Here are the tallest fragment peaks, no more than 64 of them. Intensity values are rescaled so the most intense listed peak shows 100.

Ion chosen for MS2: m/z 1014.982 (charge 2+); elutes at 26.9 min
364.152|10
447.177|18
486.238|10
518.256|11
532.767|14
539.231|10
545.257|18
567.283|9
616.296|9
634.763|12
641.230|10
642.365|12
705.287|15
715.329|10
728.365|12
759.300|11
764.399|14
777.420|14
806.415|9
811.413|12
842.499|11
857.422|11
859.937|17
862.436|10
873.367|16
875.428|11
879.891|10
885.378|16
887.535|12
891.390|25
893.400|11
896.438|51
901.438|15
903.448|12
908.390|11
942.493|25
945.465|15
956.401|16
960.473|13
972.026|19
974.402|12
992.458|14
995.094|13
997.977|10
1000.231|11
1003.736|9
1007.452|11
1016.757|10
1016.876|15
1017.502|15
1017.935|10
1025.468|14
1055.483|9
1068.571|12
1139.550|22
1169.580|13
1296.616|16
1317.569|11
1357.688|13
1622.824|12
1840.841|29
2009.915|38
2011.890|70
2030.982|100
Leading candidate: TSEQVC[Carbamidomethyl]SVLESLEQEYK
Confidence: probable, 90%
Chemical formula: C85H137N21O34S | Calculated monoisotopic mass: 2027.9358 Da | Bonds covered: 6 of 16 | Protein: Triple functional domain protein (Trio, Q0KL02) | Protein's organism: Mus musculus | Neutral mass: 2027.949 Da
Ions assigned: 567.28: y4, 896.44: y7, 1025.47: y8, 545.26: b5, 705.29: b6, 891.39: b8, 873.37: b8-H2O

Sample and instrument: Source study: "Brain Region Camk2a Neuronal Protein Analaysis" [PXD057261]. The biological material was derived from Mus musculus. Experimental condition: extract: BONCAT-labelled protein enrichment (DBCO beads). Peptides were produced with trypsin as the protease. Note that the instrument was timsTOF Pro.